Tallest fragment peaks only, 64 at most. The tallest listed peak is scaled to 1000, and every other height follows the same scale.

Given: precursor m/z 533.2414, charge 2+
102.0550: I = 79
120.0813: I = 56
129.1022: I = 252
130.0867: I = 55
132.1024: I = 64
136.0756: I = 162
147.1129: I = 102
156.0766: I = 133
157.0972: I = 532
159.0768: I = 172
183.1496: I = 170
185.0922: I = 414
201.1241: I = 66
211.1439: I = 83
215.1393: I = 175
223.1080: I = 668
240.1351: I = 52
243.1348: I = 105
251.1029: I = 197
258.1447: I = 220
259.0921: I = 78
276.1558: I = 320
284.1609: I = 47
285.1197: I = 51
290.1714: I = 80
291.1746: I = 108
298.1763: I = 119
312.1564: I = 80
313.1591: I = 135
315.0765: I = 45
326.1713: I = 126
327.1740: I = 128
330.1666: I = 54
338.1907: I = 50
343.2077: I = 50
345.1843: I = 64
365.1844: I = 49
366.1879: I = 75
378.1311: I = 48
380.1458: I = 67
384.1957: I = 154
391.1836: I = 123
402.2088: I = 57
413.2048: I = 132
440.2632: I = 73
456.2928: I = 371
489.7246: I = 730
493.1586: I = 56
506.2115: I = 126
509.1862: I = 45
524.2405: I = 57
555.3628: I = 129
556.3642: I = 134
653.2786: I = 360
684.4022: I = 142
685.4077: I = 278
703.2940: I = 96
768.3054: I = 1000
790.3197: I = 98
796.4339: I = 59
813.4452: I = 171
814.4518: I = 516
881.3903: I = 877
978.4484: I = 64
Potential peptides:
1. SPLDFDDEK (0.99)
Modifications: none
Elemental formula: C46H68N10O19
Explained intensity: 55%
Bond coverage: 8 of 8
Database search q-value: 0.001
Neutral mass: 1064.468 Da
Order not fixed by the main ion series: none
Peak identities: y6 768.3054; y7 881.3903; y8^2+ 489.7246; a2 157.0972; b2 185.0922; y5 653.2786; y2 276.1558; y1-H2O 129.1022; y2-H2O 258.1447; internal PL-CO 183.1496; b4 413.2048; y4 506.2115; internal PLD 326.1713; y3 391.1836; b3 298.1763; y1 147.1129; b7 790.3197; internal PLDFDD 703.2940; internal PL 211.1439; imm(E) 102.0550; y8 978.4484; precursor-H2O^2+ 524.2405; internal DFDD 493.1586; imm(F) 120.0813; y1-NH3 130.0867; internal DFD 378.1311

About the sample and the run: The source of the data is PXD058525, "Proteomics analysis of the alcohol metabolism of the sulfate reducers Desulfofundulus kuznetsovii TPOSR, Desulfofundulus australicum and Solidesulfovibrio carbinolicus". The sample: organism: Desulfofundulus kuznetsovii; strain: TPOSR; material: cells; genotype: wild type; treatment: electron donor: butanol; dose: 5 mM; medium: sulfate basal medium with cobalt and vitamin B12; time: mid-exponential phase; setting: 55 °C. Digestion of the proteins employed trypsin. The measurements used Orbitrap Exploris 480 as the mass spectrometer and HCD for fragmentation.